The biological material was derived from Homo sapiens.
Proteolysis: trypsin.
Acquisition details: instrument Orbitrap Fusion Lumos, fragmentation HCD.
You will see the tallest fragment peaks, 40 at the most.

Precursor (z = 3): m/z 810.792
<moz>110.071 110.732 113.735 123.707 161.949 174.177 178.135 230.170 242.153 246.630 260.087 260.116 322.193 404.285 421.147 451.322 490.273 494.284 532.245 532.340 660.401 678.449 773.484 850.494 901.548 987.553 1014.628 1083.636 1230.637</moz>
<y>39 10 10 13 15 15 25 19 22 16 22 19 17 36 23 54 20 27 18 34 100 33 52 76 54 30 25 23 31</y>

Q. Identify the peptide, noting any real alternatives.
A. (+304.21)-VQQLQISVDQHGDNLK(+304.21)
Probability correct: 0.99

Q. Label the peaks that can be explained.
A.
- y(1), 451.322
- y(3), 678.449
- y(5), 850.494
- y(6), 987.553
- y(6)++, 494.284
- y(8), 1230.637
- b(1), 404.285
- b(2), 532.340
- b(3), 660.401
- b(4), 773.484
- b(5), 901.548
- b(6), 1014.628
- b(7)-H2O, 1083.636
- imm(H), 110.071

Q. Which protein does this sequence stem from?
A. Keratin, type II cytoskeletal 4 (KRT4, P19013), residues 334 to 349.

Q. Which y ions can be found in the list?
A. y1, y3, y5, y6 and y8.

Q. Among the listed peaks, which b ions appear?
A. b1, b2, b3, b4, b5 and b6.

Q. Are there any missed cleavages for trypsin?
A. None were missed.